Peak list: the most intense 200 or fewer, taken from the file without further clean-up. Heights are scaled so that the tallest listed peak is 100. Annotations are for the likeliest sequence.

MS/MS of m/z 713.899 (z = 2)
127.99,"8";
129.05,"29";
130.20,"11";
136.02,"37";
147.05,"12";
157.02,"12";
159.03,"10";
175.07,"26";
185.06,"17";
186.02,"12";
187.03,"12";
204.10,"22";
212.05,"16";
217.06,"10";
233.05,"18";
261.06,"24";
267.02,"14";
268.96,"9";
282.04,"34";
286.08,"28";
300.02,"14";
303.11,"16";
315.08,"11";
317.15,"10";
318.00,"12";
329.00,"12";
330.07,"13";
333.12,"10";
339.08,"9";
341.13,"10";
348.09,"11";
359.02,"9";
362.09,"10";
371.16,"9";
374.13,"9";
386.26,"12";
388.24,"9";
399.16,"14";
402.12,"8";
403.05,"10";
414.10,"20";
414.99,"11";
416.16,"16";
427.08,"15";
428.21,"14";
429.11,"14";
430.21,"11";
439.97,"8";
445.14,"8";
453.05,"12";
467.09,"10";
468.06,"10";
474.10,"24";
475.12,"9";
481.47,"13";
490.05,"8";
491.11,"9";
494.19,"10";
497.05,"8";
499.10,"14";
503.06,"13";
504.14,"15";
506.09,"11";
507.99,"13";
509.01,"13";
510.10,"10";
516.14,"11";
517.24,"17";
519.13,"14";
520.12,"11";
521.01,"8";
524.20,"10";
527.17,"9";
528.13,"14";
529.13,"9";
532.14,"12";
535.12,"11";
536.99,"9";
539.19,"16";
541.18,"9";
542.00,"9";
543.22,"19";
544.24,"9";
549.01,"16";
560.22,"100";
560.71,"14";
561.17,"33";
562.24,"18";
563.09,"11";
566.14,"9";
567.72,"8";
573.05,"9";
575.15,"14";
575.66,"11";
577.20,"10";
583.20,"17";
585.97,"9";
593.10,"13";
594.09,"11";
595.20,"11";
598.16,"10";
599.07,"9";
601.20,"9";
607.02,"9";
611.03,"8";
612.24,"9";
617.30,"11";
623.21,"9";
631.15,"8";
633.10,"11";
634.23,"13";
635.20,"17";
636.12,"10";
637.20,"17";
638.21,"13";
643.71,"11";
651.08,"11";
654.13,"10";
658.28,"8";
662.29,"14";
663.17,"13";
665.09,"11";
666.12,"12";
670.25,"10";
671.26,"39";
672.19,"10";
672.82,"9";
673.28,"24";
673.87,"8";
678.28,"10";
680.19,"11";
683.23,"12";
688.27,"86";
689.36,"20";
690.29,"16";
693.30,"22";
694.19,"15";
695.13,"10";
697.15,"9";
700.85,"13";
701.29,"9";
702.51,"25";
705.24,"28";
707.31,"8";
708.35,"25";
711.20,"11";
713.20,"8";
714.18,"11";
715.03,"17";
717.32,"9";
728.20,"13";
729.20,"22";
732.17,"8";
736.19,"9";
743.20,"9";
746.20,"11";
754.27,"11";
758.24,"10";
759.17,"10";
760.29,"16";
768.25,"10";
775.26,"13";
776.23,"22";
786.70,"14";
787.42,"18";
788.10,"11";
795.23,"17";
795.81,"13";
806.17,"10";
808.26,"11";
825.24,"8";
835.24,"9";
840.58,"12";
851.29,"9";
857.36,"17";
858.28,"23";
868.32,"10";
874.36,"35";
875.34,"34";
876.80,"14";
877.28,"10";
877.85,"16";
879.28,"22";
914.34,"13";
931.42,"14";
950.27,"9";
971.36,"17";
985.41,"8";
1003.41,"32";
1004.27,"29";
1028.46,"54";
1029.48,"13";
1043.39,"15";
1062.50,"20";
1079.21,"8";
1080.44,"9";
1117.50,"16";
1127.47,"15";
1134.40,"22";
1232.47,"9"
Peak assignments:
mz,ion
147.05,y1
159.03,a2
204.10,y2
282.04,b3-18
388.24,y4
399.16,b4
517.24,y5
673.28,y7
760.29,y8
857.36,y9
1028.46,y12
1029.48,y12 isotope
1127.47,y13
Possible sequences: {"VSIVGGGPSGVELAGK": "good"}
PTMs: none | Calculated mass: 1425.7827 Da | Protein match: FAD-dependent pyridine nucleotide-disulphide oxidoreductase (Tery_4096, Q10XC0) | Residues the ladder does not order: V1-I3, G10-V11, L13-A14

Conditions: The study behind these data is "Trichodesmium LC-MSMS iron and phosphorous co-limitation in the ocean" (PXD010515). The origin of the sample is Trichodesmium erythraeum IMS101. The digesting enzyme was trypsin. Recorded on Orbitrap Fusion. Fragment m/z values are accurate only to about 0.5.